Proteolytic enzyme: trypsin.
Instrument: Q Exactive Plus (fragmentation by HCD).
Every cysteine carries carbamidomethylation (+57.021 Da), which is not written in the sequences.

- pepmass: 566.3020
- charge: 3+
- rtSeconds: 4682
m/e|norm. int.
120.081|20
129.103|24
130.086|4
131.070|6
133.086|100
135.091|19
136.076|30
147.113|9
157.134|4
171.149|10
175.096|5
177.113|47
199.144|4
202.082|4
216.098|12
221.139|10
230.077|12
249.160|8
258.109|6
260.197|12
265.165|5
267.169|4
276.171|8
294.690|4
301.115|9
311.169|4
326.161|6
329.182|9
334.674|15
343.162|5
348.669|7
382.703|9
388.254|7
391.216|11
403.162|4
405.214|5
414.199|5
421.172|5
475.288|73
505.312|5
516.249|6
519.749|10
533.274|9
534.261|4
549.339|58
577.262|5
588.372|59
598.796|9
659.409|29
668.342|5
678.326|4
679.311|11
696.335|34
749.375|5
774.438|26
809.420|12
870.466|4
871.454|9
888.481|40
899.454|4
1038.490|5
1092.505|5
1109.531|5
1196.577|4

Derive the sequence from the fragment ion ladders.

Precursor at m/z 566.3020 and 3+, hence neutral mass 1695.884 Da.

From a start of water plus a proton (19.018), the y ions read from the C-terminal end:
y1 147.113: +128.095 = K
y2 260.197: +113.084 = L/I
y3 388.254: +128.057 = Q
y4 475.288: +87.034 = S
y5 588.372: +113.084 = L/I
y6 659.409: +71.037 = A
y7 774.438: +115.029 = D
y8 888.481: +114.043 = N
Difference between MH+ and the last y ion: 808.41 = a gap, left open

Start at 1.007 (a proton) and follow the b series from the N-terminus:
b2 276.171: +275.164 = tentatively F + K, order unknown
b3 405.214: +129.043 = E
b4 533.274: +128.060 = Q
b5 696.335: +163.061 = Y
b6 809.420: +113.085 = L/I
b8 1038.490: +229.070 = tentatively D + N, order unknown
b9 1109.531: +71.041 = A

That gives <275.164>EQYLNDALSQLK; these steps do not settle the rest. L is written for L/I.

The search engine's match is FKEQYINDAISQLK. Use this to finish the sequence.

FK accounts for the 275.164 gap (calc. 275.163).
Peptide mass: 1695.883 Da (calculated).

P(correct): 0.99
Peak identities:
- immonium F, 120.08
- y1-H2O+, 129.10
- y1-NH3+, 130.09
- immonium Y, 136.08
- y1+, 147.11
- internal-ND-CO, 202.08
- internal-SQ, 216.10
- internal-ND, 230.08
- internal-EQ, 258.11
- y2+, 260.20
- b2+, 276.17
- y5++, 294.69
- internal-NDA, 301.12
- internal-ISQ, 329.18
- internal-IND, 343.16
- b5++, 348.67
- y3+, 388.25
- internal-EQY-H2O, 403.16
- b3+, 405.21
- internal-INDA, 414.20
- internal-EQY, 421.17
- y4+, 475.29
- b4-NH3+, 516.25
- b8++, 519.75
- b4+, 533.27
- y5+, 588.37
- y6+, 659.41
- a5+, 668.34
- b5-H2O+, 678.33
- b5-NH3+, 679.31
- b5+, 696.34
- y7+, 774.44
- b6+, 809.42
- y8-H2O+, 870.47
- y8-NH3+, 871.45
- y8+, 888.48
- b8+, 1038.49
- b9-NH3+, 1092.51
- b9+, 1109.53